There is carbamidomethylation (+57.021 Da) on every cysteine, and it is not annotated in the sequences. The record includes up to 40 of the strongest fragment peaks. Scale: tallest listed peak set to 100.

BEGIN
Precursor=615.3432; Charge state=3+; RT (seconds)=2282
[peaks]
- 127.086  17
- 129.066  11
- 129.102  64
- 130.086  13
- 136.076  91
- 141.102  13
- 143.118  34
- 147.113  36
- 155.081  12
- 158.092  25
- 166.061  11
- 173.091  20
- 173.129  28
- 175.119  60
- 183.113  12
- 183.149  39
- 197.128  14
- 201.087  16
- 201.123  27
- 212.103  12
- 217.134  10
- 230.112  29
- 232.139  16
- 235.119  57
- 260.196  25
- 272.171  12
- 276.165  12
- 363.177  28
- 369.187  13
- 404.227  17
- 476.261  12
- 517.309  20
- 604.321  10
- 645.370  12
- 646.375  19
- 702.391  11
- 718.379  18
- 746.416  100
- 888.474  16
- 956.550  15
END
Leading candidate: GLPHQIQNPITQIQTR - very strong
Molecular formula: C80H134N26O24
Error: +0.7 ppm
Intensity explained: 38%
Observed mass: 1843.008 Da
Order not fixed by the main ion series: G1-I6, Q7-N8, P9-I10
Fragment annotation:
y6 746.42
y1 175.12
a2 143.12
internal-PHQ 363.18
y1-NH3 158.09
y4 517.31
b6 646.38
y3 404.23
b8 888.47
y8 956.55
y2 276.17
y5 645.37
internal-LPHQ 476.26
internal-PHQIQ 604.32

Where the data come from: The proteins underwent trypsin digestion. Dissociation method: HCD.